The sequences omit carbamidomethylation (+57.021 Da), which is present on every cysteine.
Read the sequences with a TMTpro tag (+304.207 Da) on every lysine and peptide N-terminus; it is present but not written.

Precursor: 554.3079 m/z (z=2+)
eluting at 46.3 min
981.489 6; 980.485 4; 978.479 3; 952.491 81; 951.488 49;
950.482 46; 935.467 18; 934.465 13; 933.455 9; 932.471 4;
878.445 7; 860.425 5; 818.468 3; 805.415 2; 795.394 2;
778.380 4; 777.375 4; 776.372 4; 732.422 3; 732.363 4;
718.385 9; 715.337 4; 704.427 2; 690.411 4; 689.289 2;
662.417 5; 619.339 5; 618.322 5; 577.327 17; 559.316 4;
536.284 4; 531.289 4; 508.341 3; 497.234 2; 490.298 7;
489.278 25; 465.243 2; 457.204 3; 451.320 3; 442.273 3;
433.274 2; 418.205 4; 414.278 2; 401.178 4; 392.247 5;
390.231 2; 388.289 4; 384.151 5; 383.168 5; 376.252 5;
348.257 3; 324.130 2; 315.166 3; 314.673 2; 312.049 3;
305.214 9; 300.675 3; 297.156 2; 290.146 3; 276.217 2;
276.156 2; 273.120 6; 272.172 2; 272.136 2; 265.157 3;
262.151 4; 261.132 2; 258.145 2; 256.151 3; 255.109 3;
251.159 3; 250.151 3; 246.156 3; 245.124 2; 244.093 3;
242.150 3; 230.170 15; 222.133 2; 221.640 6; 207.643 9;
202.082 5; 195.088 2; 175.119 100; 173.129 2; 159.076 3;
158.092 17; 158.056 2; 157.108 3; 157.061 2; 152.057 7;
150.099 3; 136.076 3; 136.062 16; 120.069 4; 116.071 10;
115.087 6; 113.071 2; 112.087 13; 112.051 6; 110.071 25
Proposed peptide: ANSLQDR
Match confidence: 0.99
Molecular formula: C39[13C]7H79N13[15N]2O16
Backbone bonds with an ion: 6 of 6
Order not shown by the fragments: none
Peak labels:
y1+ 175.119
y2+ 290.146
y3+ 418.205
y4+ 531.289
y5+ 618.322
y6+ 732.363
b1+ 376.252
b2+ 490.298
b3+ 577.327
b4+ 690.411
b5+ 818.468
y1-H2O+ 157.108
y1-NH3+ 158.092
y2-H2O+ 272.136
y2-NH3+ 273.120
y3-NH3+ 401.178
y6-NH3+ 715.337
b3-H2O+ 559.316
a1+ 348.257
a4+ 662.417
internal NSL-H2O 297.156
internal NSL 315.166
imm(R-NH3) 112.087
cleaved tag 305.214

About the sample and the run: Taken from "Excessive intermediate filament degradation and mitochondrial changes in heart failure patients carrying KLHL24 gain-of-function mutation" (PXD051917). The sample derives from Homo sapiens. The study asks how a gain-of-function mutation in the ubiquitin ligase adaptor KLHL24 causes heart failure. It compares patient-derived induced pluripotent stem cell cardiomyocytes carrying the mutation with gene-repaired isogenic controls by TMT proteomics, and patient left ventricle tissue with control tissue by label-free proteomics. The protease here was trypsin. Tandem mass spectra were obtained on Orbitrap Exploris 480 by means of HCD fragmentation.